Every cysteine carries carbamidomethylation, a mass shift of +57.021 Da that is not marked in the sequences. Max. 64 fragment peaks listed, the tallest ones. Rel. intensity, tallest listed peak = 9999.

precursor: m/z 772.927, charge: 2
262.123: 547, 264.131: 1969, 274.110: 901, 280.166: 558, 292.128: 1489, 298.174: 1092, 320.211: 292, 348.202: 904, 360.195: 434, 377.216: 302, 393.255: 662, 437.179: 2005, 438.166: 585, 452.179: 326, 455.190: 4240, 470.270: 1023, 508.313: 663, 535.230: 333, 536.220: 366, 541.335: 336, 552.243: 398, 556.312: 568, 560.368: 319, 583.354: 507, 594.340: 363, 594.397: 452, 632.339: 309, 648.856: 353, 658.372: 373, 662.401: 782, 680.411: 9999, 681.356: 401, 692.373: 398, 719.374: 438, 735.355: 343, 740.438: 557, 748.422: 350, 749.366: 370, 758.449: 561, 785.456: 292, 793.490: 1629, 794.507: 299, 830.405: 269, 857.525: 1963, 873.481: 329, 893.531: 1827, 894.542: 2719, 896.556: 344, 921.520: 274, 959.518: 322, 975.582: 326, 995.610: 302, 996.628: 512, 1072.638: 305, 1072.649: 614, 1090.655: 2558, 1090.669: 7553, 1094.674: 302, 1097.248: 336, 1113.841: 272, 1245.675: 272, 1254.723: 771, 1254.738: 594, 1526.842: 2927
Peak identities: 680.411: y6 | 455.190: b3 | 894.542: y8 | 1090.655: y10 | 437.179: b3-H2O | 264.131: a2 | 793.490: y7 | 292.128: b2 | 298.174: int. PVT | 470.270: y4 | 348.202: int. PLH | 662.401: y6-H2O | 508.313: int. PVTIP | 1072.649: y10-H2O | 438.166: b3-NH3 | 280.166: int. PVT-H2O | 583.354: y5 | 552.243: b4
Sequence: QYYPVTIPLHVSK, secure, 99%
Modifications: none | Molecular formula: C74H113N17O19 | Calculated mass: 1543.8399 Da | Intensity explained: 52% | Backbone bonds with an ion: 8 of 12 | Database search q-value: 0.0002 | Protein match: Raftlin (RFTN1, Q14699) | Position in protein: 294-306 | Protein's organism: Homo sapiens | Precursor neutral mass: 1543.839 Da | Residues the ladder does not order: Q1-Y2, H10-K13

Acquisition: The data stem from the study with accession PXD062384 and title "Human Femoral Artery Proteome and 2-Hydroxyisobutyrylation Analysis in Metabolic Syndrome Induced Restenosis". The biological source of the sample is Homo sapiens. Digest: trypsin. Note that the instrument was timsTOF Pro. Where isotope peaks gave a fragment's charge, it was converted to its singly charged m/z.